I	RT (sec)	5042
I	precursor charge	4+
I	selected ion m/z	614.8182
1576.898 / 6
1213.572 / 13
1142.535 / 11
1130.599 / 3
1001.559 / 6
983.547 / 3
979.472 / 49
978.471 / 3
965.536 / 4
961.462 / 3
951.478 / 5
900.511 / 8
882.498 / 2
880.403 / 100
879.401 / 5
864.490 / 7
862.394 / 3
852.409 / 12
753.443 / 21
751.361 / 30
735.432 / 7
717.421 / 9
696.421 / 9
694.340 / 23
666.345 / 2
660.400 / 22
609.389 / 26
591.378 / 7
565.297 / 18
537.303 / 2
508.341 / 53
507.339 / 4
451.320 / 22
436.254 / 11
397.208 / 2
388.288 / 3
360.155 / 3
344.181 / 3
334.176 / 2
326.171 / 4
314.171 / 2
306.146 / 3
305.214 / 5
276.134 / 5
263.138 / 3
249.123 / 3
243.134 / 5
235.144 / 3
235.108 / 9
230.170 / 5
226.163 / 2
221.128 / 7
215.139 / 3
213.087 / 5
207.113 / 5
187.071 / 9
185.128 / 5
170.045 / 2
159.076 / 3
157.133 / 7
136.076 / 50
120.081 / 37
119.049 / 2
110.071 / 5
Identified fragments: 451.320 y1 +K[TMTpro], 226.163 y1++, 508.341 y2 +G, 609.389 y3 +T, 696.421 y4 +S, 753.443 y5 +G, 900.511 y6 +F, 1001.559 y7 +T, 1130.599 y8 +E, 436.254 b1 +[TMTpro]-M, 565.297 b2 +E, 694.340 b3 +E, 751.361 b4 +G, 880.403 b5 +E, 979.472 b6 +V, 1142.535 b7 +Y, 1213.572 b8 +A, 591.378 y3-H2O, 735.432 y5-H2O, 882.498 y6-H2O, 983.547 y7-H2O, 862.394 b5-H2O, 961.462 b6-H2O, 537.303 a2, 666.345 a3, 852.409 a5, 951.478 a6, 157.133 internal AI-CO, 159.076 internal TG, 185.128 internal AI, 187.071 internal EG, 207.113 internal YA-CO, 215.139 internal IE-CO, 221.128 internal TF-CO, 235.108 internal YA, 235.144 internal VY-CO, 243.134 internal IE, 249.123 internal TF, 263.138 internal VY, 306.146 internal TFG, 314.171 internal AIE, 326.171 internal IET-H2O, 334.176 internal VYA, 344.181 internal IET, 120.081 immonium F, 136.076 immonium Y, 305.214 intact tag
Plausible peptides:
1. [TMTpro]-MEEGEVYAIETFGSTGK[TMTpro] | very high
Mods: a TMTpro tag on the N-terminus and a TMTpro tag on K17
Theoretical neutral mass: 2455.2438 Da
Precursor mass error: -0.0 ppm
Explained intensity: 87%
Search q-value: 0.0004
Observed mass: 2455.244 Da

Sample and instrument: The sample was taken from Rattus norvegicus. Recorded for this sample: material: hippocampus; time: young adult (8 weeks old at start); tmt mix: ethanol gavage and water gavage rats; fraction: 19. Peptides were produced with trypsin as the protease. Note that the instrument was Q Exactive HF.